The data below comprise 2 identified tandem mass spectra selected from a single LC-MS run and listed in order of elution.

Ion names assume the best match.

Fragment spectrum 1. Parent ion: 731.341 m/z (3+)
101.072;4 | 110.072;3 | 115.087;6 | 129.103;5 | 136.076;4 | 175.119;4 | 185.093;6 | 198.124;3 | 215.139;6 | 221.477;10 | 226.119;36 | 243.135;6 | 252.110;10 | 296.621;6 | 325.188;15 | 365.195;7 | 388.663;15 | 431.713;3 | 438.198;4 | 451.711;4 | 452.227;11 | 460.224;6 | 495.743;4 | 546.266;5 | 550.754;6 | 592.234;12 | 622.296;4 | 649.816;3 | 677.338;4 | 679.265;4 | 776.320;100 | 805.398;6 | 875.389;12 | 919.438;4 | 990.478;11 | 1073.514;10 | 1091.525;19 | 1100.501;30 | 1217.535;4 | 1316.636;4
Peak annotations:
175.119: y1 +R
592.234: y4 +PC[+57.0215]C[+57.0215]
296.621: y4++
679.265: y5 +S
776.320: y6 +P
388.663: y6++
875.389: y7 +V
438.198: y7++
1100.501: y9 +PQ
550.754: y9++
252.110: b2 +NH
365.195: b3 +L
452.227: b4 +S
677.338: b6 +PQ
805.398: b7 +Q
431.713: b8++ +G
919.438: b9 +G
460.224: b9++
990.478: b10 +A
495.743: b10++
1091.525: b11 +T
546.266: b11++
1316.636: b13 +PQ
451.711: b9-NH3++
1073.514: b11-H2O
649.816: b13-H2O++
185.093: int. SP
198.124: int. PQ-CO
226.119: int. PQ
325.188: int. PQV
101.072: Imm-Q
110.072: Imm-H
Top hit: NHLSPQQGGATPQVPSPC[+57.0215]C[+57.0215]R via the M+1 peak
Probability correct: 90%

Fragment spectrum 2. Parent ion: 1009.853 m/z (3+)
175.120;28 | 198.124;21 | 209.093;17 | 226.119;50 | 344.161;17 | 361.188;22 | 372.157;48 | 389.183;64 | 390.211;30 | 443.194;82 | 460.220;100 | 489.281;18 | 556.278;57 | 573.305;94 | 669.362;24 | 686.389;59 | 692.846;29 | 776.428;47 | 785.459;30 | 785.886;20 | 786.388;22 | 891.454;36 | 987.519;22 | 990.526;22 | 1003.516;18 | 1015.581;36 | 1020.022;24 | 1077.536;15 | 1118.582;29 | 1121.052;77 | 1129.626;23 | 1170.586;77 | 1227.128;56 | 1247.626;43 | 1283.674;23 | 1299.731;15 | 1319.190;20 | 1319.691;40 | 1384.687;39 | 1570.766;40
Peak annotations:
175.120: y1 +R
390.211: y3 +SQ
489.281: y4 +V
776.428: y7 +TSV
891.454: y8 +D
990.526: y9 +V
1118.582: y10 +Q
1247.626: y11 +E
1384.687: y12 +H
692.846: y12++
1570.766: y13 +W
785.886: y13++
1020.022: y17++
1077.536: y18++ +D
1121.052: y19++ +S
1170.586: y20++ +V
1227.128: y21++ +L
1283.674: y22++ +L
1319.190: y23++ +A
786.388: y13++ 13C
1319.691: y23++ 13C
Top hit: [+42.0106]-QGYALLVSDLQQVWHEQVDTSVVSQR
Probability correct: 90%

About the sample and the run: The biological source of the sample is Homo sapiens. Experimental condition: material: bladder tissue; method: LC-MS/MS, Q Exactive HF. Enzymatic digestion was performed using trypsin. The experiment used HCD for fragmentation.